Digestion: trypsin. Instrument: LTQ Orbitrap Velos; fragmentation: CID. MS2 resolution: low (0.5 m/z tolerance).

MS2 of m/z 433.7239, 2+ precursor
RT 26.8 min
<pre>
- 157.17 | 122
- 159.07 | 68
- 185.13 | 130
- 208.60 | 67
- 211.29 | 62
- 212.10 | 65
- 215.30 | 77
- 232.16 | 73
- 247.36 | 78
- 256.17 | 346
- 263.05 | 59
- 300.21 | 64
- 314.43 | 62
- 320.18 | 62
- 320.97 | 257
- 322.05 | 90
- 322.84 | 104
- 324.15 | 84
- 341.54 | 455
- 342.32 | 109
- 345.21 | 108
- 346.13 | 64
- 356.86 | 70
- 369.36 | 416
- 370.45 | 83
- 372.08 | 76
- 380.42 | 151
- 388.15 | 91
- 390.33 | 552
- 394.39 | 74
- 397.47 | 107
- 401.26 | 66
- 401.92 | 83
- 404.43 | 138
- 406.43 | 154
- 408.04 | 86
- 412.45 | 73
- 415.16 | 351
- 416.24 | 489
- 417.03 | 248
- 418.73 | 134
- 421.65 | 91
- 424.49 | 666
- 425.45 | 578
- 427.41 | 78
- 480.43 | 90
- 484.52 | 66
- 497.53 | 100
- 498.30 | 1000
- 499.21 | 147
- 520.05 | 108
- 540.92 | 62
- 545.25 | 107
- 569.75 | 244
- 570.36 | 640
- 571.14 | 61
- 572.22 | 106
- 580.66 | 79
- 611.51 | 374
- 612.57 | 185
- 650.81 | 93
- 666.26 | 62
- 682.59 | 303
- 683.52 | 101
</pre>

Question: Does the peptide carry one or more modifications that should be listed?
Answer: No, there is none to report.

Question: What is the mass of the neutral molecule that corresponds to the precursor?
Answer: By the relation M = (m/z − 1.00728) × 2, M is 865.433 Da.

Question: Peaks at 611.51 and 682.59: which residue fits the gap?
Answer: The spacing comes out at 71.08. That corresponds to alanine (A), residue mass 71.04.

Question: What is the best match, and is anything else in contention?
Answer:
#1 SPAIEHGR, 99%

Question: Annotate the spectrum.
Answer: a2 or y1-H2O = 157.17, b2 = 185.13, y2 = 232.16, b3 = 256.17, y3 or b4 = 369.36, y7^2 = 390.33, precursor-H2O^2 = 424.49, b5-H2O or y4-H2O = 480.43, y4 = 498.30, y4 13C = 499.21, y5 = 611.51, y5 13C = 612.57, y6 = 682.59, y6 13C = 683.52

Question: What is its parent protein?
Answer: Myeloid leukemia factor 1 (MLF1, P58340), residues 240 to 247.